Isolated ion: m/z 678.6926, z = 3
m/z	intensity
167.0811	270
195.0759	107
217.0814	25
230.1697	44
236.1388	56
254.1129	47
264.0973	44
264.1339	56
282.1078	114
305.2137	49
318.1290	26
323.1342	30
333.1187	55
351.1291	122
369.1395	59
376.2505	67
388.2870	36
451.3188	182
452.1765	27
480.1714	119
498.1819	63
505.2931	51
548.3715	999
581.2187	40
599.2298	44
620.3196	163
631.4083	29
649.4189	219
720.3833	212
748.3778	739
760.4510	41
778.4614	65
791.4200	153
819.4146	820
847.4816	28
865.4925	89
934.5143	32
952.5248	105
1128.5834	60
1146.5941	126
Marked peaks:
451.3188  y1+
548.3715  y2+
649.4189  y3+
778.4614  y4+
865.4925  y5+
952.5248  y6+
376.2505  b1+
505.2931  b2+
620.3196  b3+
748.3778  b5+
819.4146  b6+
631.4083  y3-H2O+
760.4510  y4-H2O+
847.4816  y5-H2O+
934.5143  y6-H2O+
720.3833  a5+
791.4200  a6+
167.0811  internal PS(-18.01)
217.0814  internal SE
254.1129  internal S(-18.01)PS
264.1339  internal PS(-18.01)P
318.1290  internal SET
305.2137  whole tag
Sequence: (+304.21)-AEDGAAPS(-18.01)PSSETPK(+304.21)
Probability: 0.75
Not ruled out: (+304.21)-AEDGAAPSPS(-18.01)SETPK(+304.21) - 0.10
Protein: Myristoylated alanine-rich C-kinase substrate (Marcks, P30009); Protein's organism: Rattus norvegicus; Neutral mass: 2033.056 Da

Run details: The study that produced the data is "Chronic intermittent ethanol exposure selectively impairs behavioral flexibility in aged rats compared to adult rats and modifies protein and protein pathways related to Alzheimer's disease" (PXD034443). The sample under study is from Rattus norvegicus. Conditions of this sample: material: hippocampus; time: aged (70 weeks old at start); extract: phosphopeptide enrichment; tmt mix: ethanol gavage and water gavage rats; fraction: 11. Digestion was done with trypsin. Acquired on Q Exactive HF.